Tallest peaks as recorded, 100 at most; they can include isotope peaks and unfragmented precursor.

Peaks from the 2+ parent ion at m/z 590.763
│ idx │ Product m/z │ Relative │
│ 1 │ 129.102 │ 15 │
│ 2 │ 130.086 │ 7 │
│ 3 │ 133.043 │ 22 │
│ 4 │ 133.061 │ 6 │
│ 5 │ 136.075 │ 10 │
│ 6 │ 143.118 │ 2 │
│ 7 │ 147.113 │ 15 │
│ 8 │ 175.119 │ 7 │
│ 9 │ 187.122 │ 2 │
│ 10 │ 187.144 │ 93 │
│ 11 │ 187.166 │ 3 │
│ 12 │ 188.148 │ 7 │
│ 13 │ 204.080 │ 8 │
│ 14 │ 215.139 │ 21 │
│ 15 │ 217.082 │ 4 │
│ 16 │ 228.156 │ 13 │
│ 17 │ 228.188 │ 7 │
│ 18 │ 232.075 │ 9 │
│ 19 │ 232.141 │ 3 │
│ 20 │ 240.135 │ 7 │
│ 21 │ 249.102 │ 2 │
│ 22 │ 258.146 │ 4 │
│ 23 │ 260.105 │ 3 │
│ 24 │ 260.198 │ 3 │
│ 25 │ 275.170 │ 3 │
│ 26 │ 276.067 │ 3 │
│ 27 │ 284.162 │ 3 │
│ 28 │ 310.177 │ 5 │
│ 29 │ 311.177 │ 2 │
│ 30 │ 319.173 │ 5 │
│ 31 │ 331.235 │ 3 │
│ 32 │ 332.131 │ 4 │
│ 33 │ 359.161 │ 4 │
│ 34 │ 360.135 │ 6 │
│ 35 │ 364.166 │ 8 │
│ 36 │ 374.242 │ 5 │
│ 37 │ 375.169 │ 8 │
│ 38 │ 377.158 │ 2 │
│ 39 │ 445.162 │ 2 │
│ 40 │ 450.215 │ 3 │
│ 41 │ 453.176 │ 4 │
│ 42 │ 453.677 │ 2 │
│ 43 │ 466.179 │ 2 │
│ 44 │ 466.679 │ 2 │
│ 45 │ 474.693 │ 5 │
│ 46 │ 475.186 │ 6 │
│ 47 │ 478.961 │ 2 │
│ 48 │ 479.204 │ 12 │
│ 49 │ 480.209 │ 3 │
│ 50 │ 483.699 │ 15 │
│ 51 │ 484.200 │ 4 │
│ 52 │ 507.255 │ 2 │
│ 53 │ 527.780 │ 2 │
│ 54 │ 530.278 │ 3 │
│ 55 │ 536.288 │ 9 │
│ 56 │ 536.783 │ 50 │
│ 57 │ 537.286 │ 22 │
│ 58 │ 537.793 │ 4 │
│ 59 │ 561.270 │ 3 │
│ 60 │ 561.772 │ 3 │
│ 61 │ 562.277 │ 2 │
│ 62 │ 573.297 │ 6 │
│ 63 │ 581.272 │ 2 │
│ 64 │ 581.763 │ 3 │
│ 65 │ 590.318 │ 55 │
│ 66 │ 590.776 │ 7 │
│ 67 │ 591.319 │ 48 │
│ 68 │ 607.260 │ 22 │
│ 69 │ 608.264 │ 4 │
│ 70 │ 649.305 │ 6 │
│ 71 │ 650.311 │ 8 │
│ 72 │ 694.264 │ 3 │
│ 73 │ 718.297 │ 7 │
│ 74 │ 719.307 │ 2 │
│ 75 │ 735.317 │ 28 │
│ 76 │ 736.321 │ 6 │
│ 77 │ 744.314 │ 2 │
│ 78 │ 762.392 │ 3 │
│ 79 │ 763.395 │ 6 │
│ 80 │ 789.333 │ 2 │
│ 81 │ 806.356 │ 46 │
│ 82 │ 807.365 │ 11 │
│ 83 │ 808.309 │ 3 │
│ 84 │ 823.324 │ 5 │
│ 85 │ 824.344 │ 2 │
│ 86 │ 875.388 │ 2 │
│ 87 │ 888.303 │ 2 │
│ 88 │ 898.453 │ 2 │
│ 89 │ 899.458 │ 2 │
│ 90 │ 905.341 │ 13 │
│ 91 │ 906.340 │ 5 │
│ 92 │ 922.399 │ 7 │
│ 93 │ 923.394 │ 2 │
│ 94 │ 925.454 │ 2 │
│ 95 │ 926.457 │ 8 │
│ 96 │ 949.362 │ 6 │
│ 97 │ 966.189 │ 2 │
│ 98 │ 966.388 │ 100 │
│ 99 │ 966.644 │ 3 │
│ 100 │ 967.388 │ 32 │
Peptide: TIC[Carbamidomethyl]AQQC[Carbamidomethyl]SGR - 0.99
Monoisotopic mass: 1179.5125 Da | Explained intensity: 52% | Backbone bonds with an ion: 8 of 9 | Residues whose order the peaks leave open: T1-I2
Interpreted peaks: 966.388 y8; 187.144 a2; 806.356 y7; 967.388 y8 isotope; 735.317 y6; 133.043 imm(C(cam)); 607.260 y5; 215.139 b2; 483.699 y8^2; 479.204 y4; 807.365 y7 isotope; 232.075 internal-C[Carbamidomethyl]A; 204.080 internal-C[Carbamidomethyl]A-CO; 375.169 b3; 175.119 y1; 188.148 a2 isotope; 718.297 y6-NH3; 475.186 y8-NH3^2; 736.321 y6 isotope; 949.362 y8-NH3; 360.135 internal-C[Carbamidomethyl]AQ; 319.173 y3; 474.693 y8-H2O^2; 484.200 y8^2 isotope; 608.264 y5 isotope; 359.161 y6-H2O^2; 581.763 precursor-H2O^2; 232.141 y2; 480.209 y4 isotope; 789.333 y7-NH3

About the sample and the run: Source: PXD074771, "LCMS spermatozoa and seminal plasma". Organism of origin: Equus caballus. The sample: material: seminal plasma. Cleaved with trypsin. The measurements used Q Exactive HF as the mass spectrometer and HCD for fragmentation.